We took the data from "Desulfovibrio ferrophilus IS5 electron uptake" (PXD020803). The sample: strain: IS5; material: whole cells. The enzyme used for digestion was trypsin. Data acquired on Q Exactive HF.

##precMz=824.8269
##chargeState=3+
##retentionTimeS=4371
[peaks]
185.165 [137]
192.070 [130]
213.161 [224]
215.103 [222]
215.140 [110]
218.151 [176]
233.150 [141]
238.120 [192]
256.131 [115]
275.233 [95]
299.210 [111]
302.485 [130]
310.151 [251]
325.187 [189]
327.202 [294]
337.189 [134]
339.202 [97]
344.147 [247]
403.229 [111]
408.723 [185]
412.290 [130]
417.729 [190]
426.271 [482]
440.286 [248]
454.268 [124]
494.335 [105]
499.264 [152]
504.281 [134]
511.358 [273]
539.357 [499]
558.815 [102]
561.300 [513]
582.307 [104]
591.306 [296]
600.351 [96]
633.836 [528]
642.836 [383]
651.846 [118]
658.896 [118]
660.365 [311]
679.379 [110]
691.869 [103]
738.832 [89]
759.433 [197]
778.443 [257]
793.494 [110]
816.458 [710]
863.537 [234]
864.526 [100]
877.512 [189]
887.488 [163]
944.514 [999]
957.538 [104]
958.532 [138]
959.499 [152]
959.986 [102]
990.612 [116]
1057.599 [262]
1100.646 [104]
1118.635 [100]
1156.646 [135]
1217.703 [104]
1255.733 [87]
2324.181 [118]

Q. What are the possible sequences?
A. VLLGGVPGVAPASVVVLGAGVVGTNAAK - near certain

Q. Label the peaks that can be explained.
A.
* 185.165 = a2
* 213.161 = b2
* 218.151 = y2
* 238.120 = internal PAS-H2O
* 256.131 = internal PAS
* 325.187 = internal PGVA
* 327.202 = internal LGGV
* 339.202 = internal VAPA
* 403.229 = y4
* 412.290 = a5
* 440.286 = b5
* 454.268 = internal PASVV
* 504.281 = y5
* 511.358 = a6
* 539.357 = b6
* 561.300 = y6
* 660.365 = y7
* 759.433 = y8
* 816.458 = y9
* 863.537 = b10
* 887.488 = y10
* 944.514 = y11
* 1057.599 = y12
* 1100.646 = b13-H2O
* 1118.635 = b13
* 1156.646 = y13
* 1217.703 = b14
* 1255.733 = y14

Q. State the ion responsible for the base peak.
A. The peak at m/z 944.514 is y11: the last 11 residues (GAGVVGTNAAK), charge 1+.

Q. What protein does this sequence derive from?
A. Alanine dehydrogenase (DFE_2699, A0A2Z6B1S4), residues 156 to 183.

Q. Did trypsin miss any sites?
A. No site was missed.

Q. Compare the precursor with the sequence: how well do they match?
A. Compared with the calculated m/z (824.8231), the error amounts to +4.6 ppm.